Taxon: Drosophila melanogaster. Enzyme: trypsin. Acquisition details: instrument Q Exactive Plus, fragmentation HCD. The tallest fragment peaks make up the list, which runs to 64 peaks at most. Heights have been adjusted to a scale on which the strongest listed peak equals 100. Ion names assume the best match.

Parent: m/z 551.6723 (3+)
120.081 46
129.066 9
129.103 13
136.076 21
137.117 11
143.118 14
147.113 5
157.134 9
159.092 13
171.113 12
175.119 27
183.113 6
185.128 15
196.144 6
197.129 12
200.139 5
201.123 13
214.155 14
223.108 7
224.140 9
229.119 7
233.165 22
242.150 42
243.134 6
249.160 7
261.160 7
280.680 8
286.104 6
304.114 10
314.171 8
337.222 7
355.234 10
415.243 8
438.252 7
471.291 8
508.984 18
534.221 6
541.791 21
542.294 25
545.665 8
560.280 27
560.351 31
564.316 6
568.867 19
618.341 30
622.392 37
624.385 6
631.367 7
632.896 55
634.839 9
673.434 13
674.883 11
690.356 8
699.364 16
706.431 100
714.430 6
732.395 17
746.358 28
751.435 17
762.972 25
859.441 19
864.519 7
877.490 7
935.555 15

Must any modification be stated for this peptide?
None.

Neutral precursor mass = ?
Evaluating 3 × (m/z − 1.00728) gives 1651.995 Da.

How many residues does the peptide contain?
It contains 15 residues.

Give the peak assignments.
m/z 175.119: y1
m/z 560.351: y5
m/z 280.680: y5^2
m/z 673.434: y6
m/z 337.222: y6^2
m/z 568.867: y10^2
m/z 632.896: y11^2
m/z 706.431: y12^2
m/z 471.291: y12^3
m/z 762.972: y13^2
m/z 508.984: y13^3
m/z 129.066: b2
m/z 242.150: b3
m/z 624.385: y11-NH3^2
m/z 224.140: b3-H2O
m/z 214.155: a3
m/z 545.665: precursor-H2O^3
m/z 143.118: internal AV-CO
m/z 157.134: internal AL-CO
m/z 171.113: internal AV
m/z 183.113: internal IS-H2O
m/z 185.128: internal AL
m/z 201.123: internal IS
m/z 233.165: internal LF-CO
m/z 261.160: internal LF
m/z 120.081: imm F

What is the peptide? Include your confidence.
{"GALFQRPPLISAVKR": "99%"}